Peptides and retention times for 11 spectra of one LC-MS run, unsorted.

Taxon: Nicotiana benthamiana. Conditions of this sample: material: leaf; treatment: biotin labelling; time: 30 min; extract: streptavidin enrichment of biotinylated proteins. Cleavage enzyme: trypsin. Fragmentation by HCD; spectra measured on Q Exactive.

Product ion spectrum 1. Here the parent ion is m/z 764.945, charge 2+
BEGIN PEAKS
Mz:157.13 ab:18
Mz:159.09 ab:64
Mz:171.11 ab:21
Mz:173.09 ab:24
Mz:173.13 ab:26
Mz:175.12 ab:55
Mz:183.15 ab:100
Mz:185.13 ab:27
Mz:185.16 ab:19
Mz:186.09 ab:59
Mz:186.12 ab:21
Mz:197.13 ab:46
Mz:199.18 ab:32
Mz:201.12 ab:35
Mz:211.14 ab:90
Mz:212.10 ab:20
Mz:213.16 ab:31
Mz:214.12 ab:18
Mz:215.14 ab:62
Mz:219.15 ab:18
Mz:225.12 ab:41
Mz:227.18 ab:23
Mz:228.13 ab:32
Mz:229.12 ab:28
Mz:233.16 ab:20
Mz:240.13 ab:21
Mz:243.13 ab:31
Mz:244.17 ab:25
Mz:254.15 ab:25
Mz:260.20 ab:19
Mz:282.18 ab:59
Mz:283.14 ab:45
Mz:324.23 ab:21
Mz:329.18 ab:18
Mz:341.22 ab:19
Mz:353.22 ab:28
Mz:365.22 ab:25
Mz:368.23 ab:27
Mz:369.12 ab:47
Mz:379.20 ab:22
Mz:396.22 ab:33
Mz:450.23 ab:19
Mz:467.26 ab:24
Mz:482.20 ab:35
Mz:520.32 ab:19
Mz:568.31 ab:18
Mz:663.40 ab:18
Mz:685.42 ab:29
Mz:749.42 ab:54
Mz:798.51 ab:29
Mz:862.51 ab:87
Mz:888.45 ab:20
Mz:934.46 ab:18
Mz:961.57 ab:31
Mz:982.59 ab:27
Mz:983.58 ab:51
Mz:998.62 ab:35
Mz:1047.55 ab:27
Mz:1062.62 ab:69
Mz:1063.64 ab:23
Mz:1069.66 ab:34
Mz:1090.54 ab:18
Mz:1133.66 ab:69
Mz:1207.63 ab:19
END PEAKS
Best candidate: ANPLATVLSAAM(ox)LLK
ID confidence: 99%
Fragment ions: y2 260.20, y4 520.32, y7 749.42, y8 862.51, y9 961.57, y10 1062.62, y11 1133.66, b2 186.09, b3 283.14, b4 396.22, b5 467.26, b6 568.31, y7-CH4SO 685.42, y8-CH4SO 798.51, y10-CH4SO 998.62, y11-CH4SO 1069.66, y13-H2O^2+ 663.40, b4-NH3 379.20, b5-NH3 450.23, a4 368.23, internal PLA 282.18
tR = 56.3 min

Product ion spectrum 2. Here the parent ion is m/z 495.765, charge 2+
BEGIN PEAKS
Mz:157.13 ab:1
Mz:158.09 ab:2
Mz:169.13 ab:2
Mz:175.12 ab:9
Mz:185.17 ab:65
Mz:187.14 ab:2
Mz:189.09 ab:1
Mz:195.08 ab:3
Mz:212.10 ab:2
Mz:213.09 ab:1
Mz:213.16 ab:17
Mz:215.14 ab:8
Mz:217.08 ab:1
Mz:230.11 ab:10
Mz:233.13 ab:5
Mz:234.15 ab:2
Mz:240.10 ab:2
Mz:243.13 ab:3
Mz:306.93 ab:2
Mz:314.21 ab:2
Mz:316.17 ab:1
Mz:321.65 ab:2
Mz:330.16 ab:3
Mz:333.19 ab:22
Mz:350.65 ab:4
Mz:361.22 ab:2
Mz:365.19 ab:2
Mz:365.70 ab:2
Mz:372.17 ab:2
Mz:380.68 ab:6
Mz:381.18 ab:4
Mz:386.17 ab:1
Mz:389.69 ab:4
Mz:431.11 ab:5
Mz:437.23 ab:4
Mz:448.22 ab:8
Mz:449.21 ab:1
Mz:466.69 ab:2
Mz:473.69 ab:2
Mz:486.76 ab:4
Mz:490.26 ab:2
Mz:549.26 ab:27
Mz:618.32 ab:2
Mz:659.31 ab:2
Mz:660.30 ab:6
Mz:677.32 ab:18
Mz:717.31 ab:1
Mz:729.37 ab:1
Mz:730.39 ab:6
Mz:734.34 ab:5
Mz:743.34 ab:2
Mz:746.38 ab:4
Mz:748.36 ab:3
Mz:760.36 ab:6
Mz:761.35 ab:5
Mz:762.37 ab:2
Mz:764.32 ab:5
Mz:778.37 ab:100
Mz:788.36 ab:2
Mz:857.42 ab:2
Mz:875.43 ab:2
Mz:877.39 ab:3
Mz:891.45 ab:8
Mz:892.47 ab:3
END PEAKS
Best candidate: VITQTDGTR
ID confidence: 99%
Fragment ions: y1 175.12, y3 333.19, y4 448.22, y5 549.26, y6 677.32, y7 778.37, y7^2+ 389.69, y8 891.45, b2 213.16, b3 314.21, y1-NH3 158.09, y3-NH3 316.17, y6-H2O 659.31, y6-NH3 660.30, y6-H2O^2+ 330.16, y7-H2O 760.36, y7-NH3 761.35, y7-H2O^2+ 380.68, y7-NH3^2+ 381.18, y8-H2O^2+ 437.23, a2 185.17, p-H2O^2+ 486.76, internal IT-CO 187.14, internal TD-CO 189.09, internal TQ-H2O 212.10, internal IT 215.14, internal TD 217.08, internal TQ 230.11
tR = 11.9 min

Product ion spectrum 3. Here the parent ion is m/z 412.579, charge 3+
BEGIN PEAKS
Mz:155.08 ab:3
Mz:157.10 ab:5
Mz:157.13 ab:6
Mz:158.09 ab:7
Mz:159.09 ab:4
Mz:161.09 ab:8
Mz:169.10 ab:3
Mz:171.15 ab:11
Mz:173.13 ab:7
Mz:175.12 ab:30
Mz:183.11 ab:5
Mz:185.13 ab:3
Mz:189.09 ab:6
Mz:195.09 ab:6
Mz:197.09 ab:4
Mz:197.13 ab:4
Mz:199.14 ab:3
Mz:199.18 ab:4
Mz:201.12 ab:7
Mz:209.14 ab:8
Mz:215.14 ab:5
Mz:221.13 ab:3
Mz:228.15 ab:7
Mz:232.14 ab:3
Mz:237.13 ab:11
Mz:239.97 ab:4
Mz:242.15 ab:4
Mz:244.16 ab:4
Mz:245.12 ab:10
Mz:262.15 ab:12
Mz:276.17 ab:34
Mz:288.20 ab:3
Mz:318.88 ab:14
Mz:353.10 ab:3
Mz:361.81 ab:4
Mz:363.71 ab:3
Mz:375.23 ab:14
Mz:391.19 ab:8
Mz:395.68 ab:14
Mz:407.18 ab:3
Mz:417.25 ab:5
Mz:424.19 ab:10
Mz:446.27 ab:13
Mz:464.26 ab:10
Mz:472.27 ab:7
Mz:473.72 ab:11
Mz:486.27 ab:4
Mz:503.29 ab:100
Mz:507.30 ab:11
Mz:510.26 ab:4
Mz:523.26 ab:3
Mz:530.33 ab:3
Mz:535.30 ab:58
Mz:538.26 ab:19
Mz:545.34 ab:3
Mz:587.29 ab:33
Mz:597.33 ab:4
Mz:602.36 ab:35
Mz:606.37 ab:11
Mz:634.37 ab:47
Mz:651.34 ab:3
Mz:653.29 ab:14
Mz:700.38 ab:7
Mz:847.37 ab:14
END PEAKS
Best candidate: HVGLGAVVGAISR
ID confidence: 99%
Fragment ions: y1 175.12, y2 262.15, y3 375.23, y4 446.27, y5 503.29, y6 602.36, b2 237.13, b5 464.26, b6 535.30, b7 634.37, y1-NH3 158.09, y2-NH3 245.12, y5-NH3 486.27, a2 209.14, a6 507.30, a7 606.37, internal VG 157.10, internal AI-CO 157.13, internal VV-CO 171.15, internal IS-CO 173.13, internal IS-H2O 183.11, internal AI 185.13, internal VV 199.14, internal IS 201.12, internal LGA 242.15
tR = 39.1 min

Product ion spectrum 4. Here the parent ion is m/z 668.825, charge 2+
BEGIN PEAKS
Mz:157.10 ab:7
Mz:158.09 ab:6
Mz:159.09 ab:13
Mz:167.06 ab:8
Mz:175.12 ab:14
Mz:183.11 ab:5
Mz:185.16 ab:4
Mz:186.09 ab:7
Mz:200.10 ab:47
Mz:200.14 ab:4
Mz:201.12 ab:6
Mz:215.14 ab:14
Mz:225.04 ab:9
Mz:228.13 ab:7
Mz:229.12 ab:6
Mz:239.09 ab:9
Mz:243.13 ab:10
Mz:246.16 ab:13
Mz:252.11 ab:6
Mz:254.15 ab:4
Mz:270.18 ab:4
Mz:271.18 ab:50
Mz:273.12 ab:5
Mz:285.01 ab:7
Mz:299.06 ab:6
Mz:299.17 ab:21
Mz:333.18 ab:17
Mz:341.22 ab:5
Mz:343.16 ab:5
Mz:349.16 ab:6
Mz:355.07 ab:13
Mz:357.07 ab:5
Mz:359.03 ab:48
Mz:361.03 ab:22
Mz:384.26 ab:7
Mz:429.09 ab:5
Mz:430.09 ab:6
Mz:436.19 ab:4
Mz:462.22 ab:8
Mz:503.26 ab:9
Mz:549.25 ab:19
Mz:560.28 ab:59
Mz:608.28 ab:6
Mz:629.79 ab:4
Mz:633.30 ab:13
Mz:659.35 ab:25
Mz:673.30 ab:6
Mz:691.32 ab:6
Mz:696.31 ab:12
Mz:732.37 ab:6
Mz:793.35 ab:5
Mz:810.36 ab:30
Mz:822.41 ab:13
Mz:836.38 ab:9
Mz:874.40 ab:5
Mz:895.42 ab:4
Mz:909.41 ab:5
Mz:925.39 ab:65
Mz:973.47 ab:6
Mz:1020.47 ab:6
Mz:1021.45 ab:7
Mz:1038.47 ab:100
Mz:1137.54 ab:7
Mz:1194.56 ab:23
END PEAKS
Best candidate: AAGVLDNFSEGEK
ID confidence: 99%
Fragment ions: y3 333.18, y4 462.22, y5 549.25, y6 696.31, y7 810.36, y8 925.39, y9 1038.47, y10 1137.54, y11 1194.56, y12^2+ 633.30, b3 200.10, b4 299.17, y9-NH3 1021.45, a4 271.18, internal GV 157.10, internal LD-CO 201.12, internal AGV 228.13, internal LD 229.12, internal GVL 270.18, internal AGVL 341.22, internal LDN 343.16
tR = 26.7 min

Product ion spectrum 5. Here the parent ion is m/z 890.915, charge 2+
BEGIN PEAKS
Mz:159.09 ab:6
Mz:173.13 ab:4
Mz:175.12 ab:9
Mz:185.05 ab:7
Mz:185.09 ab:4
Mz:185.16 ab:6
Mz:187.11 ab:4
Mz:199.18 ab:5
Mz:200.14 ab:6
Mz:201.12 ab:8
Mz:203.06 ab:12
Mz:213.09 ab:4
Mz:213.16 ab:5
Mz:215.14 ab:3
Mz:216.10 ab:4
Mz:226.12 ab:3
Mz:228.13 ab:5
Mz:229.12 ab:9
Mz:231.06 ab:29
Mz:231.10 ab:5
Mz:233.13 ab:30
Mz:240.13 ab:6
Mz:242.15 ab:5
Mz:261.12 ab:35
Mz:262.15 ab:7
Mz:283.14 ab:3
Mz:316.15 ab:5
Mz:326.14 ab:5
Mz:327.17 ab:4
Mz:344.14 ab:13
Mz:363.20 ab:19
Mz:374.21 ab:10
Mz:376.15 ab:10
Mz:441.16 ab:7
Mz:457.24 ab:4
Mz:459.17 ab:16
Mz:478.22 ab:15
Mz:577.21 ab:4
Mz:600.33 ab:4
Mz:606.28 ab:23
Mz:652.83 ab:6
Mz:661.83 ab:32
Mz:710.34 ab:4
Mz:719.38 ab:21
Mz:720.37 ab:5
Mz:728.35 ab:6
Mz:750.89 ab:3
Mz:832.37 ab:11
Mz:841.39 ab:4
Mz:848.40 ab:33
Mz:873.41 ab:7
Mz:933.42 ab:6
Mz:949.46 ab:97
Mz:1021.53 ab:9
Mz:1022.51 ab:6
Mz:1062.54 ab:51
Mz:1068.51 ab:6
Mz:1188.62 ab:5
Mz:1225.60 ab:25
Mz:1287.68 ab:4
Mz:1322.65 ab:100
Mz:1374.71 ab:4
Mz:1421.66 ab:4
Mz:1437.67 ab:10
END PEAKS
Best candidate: DDLDPYLTEIQDSTR
ID confidence: 99%
Fragment ions: y1 175.12, y3 363.20, y4 478.22, y5 606.28, y7 848.40, y8 949.46, y9 1062.54, y10 1225.60, y11 1322.65, y11^2+ 661.83, y12 1437.67, b2 231.06, b3 344.14, b4 459.17, b7 832.37, b8 933.42, y11-H2O^2+ 652.83, y12-H2O^2+ 710.34, b3-H2O 326.14, b4-H2O 441.16, a2 203.06, a3 316.15, internal DP-CO 185.09, internal DL-CO 201.12, internal DP 213.09, internal LT 215.14, internal DL 229.12, internal TE 231.10, internal PY-CO 233.13, internal IQ 242.15, internal PY 261.12, internal PYL 374.21, internal DPY 376.15
tR = 41.3 min

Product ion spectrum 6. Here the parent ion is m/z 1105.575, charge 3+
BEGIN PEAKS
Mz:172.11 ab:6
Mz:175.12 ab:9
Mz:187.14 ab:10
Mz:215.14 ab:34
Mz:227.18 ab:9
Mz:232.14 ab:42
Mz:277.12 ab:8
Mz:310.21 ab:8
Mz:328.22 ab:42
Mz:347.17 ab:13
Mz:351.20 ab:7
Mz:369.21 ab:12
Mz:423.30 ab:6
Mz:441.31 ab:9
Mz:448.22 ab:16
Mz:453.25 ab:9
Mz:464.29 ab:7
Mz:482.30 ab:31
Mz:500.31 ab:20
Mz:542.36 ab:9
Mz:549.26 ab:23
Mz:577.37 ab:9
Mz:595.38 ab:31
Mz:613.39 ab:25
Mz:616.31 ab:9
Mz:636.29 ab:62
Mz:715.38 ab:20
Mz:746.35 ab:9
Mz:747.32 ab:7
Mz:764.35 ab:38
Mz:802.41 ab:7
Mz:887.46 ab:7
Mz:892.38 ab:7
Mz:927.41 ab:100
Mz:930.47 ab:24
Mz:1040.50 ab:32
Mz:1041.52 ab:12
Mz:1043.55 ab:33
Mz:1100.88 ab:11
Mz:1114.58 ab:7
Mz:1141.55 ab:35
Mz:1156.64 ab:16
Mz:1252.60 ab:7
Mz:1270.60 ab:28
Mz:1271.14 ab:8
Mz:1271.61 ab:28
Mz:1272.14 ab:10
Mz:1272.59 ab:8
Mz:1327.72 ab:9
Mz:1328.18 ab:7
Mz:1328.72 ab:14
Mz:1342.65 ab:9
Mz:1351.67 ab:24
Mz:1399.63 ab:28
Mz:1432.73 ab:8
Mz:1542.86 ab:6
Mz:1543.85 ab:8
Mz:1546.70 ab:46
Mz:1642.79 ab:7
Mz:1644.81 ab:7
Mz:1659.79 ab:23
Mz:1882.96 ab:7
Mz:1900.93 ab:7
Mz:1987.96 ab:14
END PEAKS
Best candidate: TLLITAPGLGQYVSGAILFEETLYQSTTDGR
ID confidence: 99%
Fragment ions: y1 175.12, y2 232.14, y3 347.17, y4 448.22, y5 549.26, y6 636.29, y7 764.35, y8 927.41, y9 1040.50, y10 1141.55, y11 1270.60, y12 1399.63, y13 1546.70, y14 1659.79, y17 1900.93, y18 1987.96, y25^2+ 1351.67, b2 215.14, b3 328.22, b4 441.31, b5 542.36, b6 613.39, b16 1542.86, y7-H2O 746.35, y7-NH3 747.32, y11-H2O 1252.60, y25-H2O^2+ 1342.65, b3-H2O 310.21, b4-H2O 423.30, b6-H2O 595.38, a2 187.14, internal LL 227.18, internal FE 277.12, internal PGLGQ 453.25, internal PGLGQY 616.31, y11 isotope 1271.61, b16 isotope 1543.85
tR = 64.1 min

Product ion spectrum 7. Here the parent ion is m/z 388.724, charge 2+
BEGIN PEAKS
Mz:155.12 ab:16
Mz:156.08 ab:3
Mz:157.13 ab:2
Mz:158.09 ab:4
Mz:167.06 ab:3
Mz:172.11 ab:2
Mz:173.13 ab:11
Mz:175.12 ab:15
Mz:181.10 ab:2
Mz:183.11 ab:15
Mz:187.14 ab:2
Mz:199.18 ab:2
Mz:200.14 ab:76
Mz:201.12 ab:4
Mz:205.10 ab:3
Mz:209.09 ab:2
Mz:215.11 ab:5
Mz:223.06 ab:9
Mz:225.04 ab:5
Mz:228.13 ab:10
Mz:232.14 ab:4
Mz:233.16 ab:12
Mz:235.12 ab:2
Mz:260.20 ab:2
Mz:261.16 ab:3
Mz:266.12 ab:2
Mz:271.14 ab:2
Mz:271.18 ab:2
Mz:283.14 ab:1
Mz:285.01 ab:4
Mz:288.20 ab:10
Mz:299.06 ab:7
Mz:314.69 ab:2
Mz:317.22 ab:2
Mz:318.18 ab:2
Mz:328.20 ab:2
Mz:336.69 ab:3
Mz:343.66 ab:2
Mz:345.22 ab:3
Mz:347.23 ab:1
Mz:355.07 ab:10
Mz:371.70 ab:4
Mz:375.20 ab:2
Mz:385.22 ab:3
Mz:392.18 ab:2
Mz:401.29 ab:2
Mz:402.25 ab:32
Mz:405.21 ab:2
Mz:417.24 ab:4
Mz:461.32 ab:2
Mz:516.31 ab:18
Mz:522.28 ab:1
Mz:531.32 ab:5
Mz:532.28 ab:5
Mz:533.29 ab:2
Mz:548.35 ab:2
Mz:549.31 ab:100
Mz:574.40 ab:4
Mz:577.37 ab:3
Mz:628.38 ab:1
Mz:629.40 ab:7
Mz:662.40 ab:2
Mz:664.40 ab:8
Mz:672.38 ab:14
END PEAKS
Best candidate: NIFGLGR
ID confidence: 99%
Fragment ions: y1 175.12, y2 232.14, y3 345.22, y4 402.25, y5 549.31, y6 662.40, b2 228.13, b3 375.20, y1-NH3 158.09, y2-NH3 215.11, y3-NH3 328.20, y4-NH3 385.22, y5-NH3 532.28, a2 200.14, internal FG 205.10, internal IF-CO 233.16, internal IF 261.16, internal IFG 318.18
tR = 31.5 min

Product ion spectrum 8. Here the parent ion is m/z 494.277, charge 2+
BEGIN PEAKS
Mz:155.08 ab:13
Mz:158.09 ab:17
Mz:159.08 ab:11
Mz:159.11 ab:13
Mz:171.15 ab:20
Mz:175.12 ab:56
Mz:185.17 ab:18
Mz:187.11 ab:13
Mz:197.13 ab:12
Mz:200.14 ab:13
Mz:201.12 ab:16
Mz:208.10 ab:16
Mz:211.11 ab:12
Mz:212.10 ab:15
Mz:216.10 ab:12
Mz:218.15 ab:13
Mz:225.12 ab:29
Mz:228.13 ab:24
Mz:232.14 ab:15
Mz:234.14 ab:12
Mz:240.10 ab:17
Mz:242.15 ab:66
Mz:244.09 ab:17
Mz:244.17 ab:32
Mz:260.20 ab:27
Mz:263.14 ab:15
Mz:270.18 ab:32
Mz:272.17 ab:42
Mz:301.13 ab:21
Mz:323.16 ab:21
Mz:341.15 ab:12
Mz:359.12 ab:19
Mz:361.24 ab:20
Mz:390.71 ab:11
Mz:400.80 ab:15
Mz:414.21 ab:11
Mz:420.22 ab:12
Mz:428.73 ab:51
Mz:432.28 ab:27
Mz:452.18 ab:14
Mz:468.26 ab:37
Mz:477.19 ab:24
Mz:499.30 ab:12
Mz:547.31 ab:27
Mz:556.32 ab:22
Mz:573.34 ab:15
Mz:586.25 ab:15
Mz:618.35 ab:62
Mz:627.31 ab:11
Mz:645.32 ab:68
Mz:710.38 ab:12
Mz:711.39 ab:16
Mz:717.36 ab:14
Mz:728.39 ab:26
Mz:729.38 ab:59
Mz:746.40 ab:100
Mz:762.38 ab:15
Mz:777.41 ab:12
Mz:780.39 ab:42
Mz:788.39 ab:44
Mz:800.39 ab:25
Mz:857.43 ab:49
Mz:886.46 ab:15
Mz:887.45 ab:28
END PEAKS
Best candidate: LQQADATLK
ID confidence: 99%
Fragment ions: y2 260.20, y3 361.24, y4 432.28, y5 547.31, y6 618.35, y7 746.40, b2 242.15, b6 627.31, y7-H2O 728.39, y7-NH3 729.38, y8-NH3 857.43, y8-H2O^2+ 428.73, b2-NH3 225.12
tR = 14.9 min

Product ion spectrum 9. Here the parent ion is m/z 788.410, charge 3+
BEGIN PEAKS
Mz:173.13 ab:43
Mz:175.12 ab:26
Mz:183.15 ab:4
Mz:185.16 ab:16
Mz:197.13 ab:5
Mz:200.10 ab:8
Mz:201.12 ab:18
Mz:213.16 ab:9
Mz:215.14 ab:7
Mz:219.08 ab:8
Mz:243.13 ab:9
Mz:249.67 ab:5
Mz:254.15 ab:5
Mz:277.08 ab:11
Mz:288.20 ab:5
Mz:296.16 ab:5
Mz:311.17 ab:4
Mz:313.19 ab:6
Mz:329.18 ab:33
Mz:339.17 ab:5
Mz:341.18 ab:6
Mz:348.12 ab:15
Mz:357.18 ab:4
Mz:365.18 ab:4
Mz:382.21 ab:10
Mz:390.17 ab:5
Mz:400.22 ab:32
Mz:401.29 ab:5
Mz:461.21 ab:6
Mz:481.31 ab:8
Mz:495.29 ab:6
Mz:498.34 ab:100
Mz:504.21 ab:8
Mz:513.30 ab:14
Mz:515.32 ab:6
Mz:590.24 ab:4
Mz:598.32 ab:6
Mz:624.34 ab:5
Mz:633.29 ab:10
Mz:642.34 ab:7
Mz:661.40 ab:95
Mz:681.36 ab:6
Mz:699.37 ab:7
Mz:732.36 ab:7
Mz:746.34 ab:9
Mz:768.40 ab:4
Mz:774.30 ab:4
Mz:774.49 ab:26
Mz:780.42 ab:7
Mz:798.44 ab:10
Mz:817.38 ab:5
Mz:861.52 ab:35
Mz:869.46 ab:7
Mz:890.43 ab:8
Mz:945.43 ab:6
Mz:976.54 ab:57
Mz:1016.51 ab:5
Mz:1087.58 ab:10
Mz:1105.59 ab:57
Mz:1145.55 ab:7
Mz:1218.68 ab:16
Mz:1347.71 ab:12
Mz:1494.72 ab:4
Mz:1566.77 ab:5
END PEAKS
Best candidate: SIQALEGVAM(ox)ELEDSLYPLLR
ID confidence: 99%
Fragment ions: y1 175.12, y2 288.20, y3 401.29, y4 498.34, y4^2+ 249.67, y5 661.40, y6 774.49, y7 861.52, y8 976.54, y9 1105.59, y10 1218.68, y11 1347.71, b2 201.12, b3 329.18, b4 400.22, b5 513.30, b6 642.34, b7 699.37, b8 798.44, b9 869.46, b10 1016.51, b11 1145.55, y4-NH3 481.31, y9-H2O 1087.58, b3-H2O 311.17, b4-H2O 382.21, b5-H2O 495.29, b6-H2O 624.34, b7-H2O 681.36, b8-H2O 780.42, a2 173.13, internal QA 200.10, internal LE-CO 215.14, internal AM(ox) 219.08, internal LE 243.13, internal M(ox)E 277.08, internal IQA 313.19, internal AM(ox)E 348.12, internal EGVA 357.18, internal M(ox)EL 390.17, internal AM(ox)EL 461.21
tR = 63.7 min

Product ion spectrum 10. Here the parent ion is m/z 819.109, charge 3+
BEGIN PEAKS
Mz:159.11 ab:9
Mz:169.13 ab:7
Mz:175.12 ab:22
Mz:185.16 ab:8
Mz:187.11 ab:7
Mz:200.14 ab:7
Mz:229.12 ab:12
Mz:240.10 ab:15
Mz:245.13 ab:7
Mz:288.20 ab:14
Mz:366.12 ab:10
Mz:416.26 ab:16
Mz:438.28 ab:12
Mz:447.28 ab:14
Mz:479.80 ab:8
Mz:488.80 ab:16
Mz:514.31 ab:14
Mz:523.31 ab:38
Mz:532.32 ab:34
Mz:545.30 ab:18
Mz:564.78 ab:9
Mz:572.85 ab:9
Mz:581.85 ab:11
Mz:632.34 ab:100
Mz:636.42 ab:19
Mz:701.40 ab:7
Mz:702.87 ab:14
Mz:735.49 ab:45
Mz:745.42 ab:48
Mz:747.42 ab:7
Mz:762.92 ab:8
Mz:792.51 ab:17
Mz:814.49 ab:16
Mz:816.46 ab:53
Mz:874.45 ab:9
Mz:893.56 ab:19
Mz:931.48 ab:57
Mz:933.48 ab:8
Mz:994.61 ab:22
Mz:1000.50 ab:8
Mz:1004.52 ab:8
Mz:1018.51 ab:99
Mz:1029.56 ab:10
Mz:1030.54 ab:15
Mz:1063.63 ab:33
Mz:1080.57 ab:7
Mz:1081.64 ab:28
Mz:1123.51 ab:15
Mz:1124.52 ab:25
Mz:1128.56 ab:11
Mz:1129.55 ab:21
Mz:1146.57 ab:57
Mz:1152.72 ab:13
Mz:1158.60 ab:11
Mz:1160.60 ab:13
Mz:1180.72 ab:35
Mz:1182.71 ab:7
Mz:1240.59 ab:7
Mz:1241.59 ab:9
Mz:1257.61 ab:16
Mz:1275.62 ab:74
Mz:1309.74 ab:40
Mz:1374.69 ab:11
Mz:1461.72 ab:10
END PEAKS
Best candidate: IGRPVLVGTTSVEQSDALSEQLR
ID confidence: 99%
Fragment ions: y1 175.12, y2 288.20, y3 416.26, y4 545.30, y5 632.34, y6 745.42, y7 816.46, y8 931.48, y9 1018.51, y10 1146.57, y11 1275.62, y12 1374.69, y13 1461.72, b6 636.42, b7 735.49, b8 792.51, b9 893.56, b9^2+ 447.28, b10 994.61, b11 1081.64, b13 1309.74, b15^2+ 762.92, y9-H2O 1000.50, y10-H2O 1128.56, y10-NH3 1129.55, y10-H2O^2+ 564.78, y11-H2O 1257.61, b9-H2O^2+ 438.28, b10-H2O^2+ 488.80, b11-H2O 1063.63, b11-H2O^2+ 532.32, b12-H2O^2+ 581.85, internal SV-CO 159.11, internal SV 187.11, internal VE 229.12
tR = 38.8 min

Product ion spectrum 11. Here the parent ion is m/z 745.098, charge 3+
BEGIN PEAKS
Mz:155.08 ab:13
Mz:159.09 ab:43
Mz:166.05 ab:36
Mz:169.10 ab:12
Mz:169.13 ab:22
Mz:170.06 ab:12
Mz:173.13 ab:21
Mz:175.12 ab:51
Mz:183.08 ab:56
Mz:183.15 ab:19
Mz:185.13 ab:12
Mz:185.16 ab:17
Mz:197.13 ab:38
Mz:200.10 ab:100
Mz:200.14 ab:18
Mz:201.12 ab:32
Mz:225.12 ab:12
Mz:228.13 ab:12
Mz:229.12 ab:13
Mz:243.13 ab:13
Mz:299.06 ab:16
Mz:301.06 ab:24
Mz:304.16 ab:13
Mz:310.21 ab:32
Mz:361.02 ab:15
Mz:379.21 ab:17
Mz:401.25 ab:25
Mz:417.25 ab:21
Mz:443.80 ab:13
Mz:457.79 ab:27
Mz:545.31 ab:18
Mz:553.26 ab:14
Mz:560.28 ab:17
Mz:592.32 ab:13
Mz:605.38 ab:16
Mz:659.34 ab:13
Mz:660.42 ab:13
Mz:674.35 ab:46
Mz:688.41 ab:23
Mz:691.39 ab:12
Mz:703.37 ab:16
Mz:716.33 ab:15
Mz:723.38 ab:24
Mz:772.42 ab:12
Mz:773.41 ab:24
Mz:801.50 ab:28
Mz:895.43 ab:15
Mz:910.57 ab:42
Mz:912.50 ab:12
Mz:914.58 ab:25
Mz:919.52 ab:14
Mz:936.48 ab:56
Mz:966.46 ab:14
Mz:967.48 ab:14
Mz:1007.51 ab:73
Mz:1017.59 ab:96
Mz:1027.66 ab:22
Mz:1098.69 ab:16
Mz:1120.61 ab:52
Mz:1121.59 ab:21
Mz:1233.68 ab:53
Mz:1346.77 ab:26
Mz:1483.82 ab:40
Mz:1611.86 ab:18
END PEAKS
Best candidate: AQPVLLQHLLLAYVEQLER
ID confidence: 99%
Fragment ions: y1 175.12, y2 304.16, y3 417.25, y4 545.31, y5 674.35, y6 773.41, y7 936.48, y8 1007.51, y9 1120.61, y10 1233.68, y11 1346.77, y12 1483.82, y13 1611.86, y15^2+ 919.52, y17^2+ 1017.59, b2 200.10, b2-NH3 183.08, b6-NH3 605.38, internal PV-CO 169.13, internal LA 185.13, internal PV 197.13, internal VE-CO 201.12, internal LE-H2O 225.12, internal VE 229.12, internal LE 243.13, internal PVL 310.21, internal LQH 379.21, internal PVLLQH 688.41
tR = 62.5 min